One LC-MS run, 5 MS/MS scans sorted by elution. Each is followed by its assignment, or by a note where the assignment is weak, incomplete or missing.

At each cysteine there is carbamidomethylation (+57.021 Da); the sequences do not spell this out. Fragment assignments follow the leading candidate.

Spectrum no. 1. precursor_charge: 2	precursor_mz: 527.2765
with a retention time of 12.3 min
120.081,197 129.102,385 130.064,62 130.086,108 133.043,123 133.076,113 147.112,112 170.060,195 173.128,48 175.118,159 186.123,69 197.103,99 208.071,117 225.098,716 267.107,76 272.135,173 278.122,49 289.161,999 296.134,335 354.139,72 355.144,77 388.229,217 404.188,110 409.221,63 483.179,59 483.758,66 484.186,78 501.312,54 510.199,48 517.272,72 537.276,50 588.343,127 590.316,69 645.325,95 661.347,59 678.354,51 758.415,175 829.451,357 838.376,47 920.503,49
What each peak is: 175.118: y1 +R, 289.161: y2 +N, 517.272: y4 +VE, 758.415: y6 +QI, 829.451: y7 +A, 225.098: b2 +HS, 296.134: b3 +A, 537.276: b5 +QI, 272.135: y2-17, 278.122: b3-18, 197.103: a2
Hits: {"HSAQIVENR": "unlikely", "HSQAIVENR": "unlikely"}
The order of two neighbouring residues is in doubt.

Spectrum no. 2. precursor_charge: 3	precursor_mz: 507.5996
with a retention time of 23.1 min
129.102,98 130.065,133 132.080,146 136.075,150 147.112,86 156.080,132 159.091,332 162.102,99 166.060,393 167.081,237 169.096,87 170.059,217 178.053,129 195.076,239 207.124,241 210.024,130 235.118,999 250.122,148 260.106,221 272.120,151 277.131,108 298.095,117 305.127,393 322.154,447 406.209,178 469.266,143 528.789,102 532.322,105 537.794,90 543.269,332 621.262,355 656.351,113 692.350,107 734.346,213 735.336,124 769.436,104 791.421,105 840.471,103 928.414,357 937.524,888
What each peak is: 147.112: y1 +K, 406.209: y3 +CV, 543.269: y4 +H, 656.351: y5 +I, 769.436: y6 +L, 840.471: y7 +A, 937.524: y8 +P, 469.266: y8^2+, 537.794: y9^2+ +H, 129.102: y1-18, 322.154: a2, 532.322: int(PALIH), 692.350: int(PALIHC), 136.075: imm Y, 159.091: imm W
Hits: {"WYPHPALIHCVK": "confident"}
Molecular formula: C73H105N19O15S
Explained intensity: 37%
Backbone bonds with an ion: 8 of 11
Taxon: Homo sapiens

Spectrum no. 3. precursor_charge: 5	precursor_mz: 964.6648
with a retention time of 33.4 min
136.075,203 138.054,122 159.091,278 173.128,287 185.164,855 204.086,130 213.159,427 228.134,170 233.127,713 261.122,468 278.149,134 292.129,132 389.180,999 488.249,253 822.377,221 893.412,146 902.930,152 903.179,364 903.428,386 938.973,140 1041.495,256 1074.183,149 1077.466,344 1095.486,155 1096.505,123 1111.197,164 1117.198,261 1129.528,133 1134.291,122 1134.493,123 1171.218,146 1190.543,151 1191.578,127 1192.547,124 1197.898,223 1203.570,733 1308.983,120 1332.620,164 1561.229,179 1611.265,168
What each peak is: -
Hits: no reliable match

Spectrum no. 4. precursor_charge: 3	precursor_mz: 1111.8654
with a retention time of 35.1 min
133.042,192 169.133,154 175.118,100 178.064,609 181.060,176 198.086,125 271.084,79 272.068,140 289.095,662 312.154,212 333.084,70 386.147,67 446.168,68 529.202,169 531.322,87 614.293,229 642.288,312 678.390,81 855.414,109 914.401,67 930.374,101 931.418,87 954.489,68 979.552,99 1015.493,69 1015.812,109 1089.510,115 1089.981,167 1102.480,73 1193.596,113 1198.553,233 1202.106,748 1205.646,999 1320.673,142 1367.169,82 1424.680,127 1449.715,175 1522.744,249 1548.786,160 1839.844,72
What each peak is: -
Hits: no confident match

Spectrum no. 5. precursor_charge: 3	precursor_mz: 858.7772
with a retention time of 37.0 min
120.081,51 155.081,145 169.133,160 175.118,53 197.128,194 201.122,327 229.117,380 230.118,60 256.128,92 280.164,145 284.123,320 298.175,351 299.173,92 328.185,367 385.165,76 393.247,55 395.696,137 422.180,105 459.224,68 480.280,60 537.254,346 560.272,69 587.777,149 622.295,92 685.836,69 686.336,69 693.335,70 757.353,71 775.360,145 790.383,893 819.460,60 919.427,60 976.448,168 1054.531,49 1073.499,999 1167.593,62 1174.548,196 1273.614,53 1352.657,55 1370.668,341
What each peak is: -
Hits: no confident match

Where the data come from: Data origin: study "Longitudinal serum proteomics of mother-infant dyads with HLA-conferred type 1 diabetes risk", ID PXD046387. The analysed material came from Homo sapiens. Sample details: material: serum; clinical group: HLA-conferred type 1 diabetes risk; time: time of delivery. Digest: trypsin. How were the spectra acquired? On Q Exactive HF, using HCD.